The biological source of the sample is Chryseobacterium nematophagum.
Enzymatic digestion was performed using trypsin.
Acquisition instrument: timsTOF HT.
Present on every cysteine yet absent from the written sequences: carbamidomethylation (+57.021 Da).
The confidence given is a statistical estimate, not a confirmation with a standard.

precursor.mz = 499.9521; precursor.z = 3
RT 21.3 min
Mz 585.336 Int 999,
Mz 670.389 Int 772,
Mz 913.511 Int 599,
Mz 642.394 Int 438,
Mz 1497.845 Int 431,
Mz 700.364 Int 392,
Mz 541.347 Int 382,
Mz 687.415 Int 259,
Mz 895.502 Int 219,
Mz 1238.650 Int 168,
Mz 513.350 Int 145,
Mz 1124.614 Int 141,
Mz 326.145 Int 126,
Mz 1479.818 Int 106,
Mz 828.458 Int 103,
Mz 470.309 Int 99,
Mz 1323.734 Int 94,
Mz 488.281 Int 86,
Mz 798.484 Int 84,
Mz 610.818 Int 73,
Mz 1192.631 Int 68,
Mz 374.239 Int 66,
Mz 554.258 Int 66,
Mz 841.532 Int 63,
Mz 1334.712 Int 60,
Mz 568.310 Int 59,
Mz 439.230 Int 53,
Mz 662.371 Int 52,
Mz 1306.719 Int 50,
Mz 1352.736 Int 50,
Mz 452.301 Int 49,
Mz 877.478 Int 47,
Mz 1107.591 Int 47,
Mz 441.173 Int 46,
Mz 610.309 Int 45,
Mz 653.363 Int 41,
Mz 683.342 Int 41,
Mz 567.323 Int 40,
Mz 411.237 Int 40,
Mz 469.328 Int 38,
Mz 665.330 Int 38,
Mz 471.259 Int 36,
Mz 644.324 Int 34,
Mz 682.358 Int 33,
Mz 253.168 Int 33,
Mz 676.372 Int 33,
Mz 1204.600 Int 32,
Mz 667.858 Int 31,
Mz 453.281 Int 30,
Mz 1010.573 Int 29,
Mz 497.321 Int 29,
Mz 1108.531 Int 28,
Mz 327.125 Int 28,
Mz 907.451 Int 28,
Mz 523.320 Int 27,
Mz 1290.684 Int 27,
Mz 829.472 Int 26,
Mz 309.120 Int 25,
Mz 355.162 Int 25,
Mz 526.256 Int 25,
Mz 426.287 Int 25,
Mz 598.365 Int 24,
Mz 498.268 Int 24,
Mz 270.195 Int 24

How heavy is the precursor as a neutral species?
Neutral mass = 3 × (m/z − 1.00728) = 1496.834 Da.

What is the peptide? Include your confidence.
IRVTAEKDPNNLK
Confidence in the match: 99%

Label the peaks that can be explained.
374.239 -> y3, 488.281 -> y4, 585.336 -> y5, 700.364 -> y6, 828.458 -> y7, 270.195 -> b2, 470.309 -> b4, 541.347 -> b5, 670.389 -> b6, 798.484 -> b7, 913.511 -> b8, 1010.573 -> b9, 1124.614 -> b10, 1238.650 -> b11, 676.372 -> b12^2, 471.259 -> y4-NH3, 568.310 -> y5-NH3, 682.358 -> y6-H2O, 683.342 -> y6-NH3, 253.168 -> b2-NH3, 452.301 -> b4-H2O, 453.281 -> b4-NH3, 653.363 -> b6-NH3, 895.502 -> b8-H2O, 1107.591 -> b10-NH3, 610.818 -> b11-H2O^2, 1334.712 -> b12-NH3, 667.858 -> b12-NH3^2, 513.350 -> a5, 642.394 -> a6, 1497.845 -> prec, 326.145 -> int. PNN, 439.230 -> int. PNNL, 441.173 -> int. DPNN

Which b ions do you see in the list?
b2, b4, b5, b6, b7, b8, b9, b10, b11 and b12.

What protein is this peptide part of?
Glyceraldehyde-3-phosphate dehydrogenase (gap, A0A3M7L5I1), residues 73 to 85.

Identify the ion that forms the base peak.
m/z 585.336: y5, the last 5 residues (PNNLK), charge 1+.

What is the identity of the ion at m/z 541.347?
m/z 541.347 is labelled b5, which refers to the first 5 residues (IRVTA), charge 1+.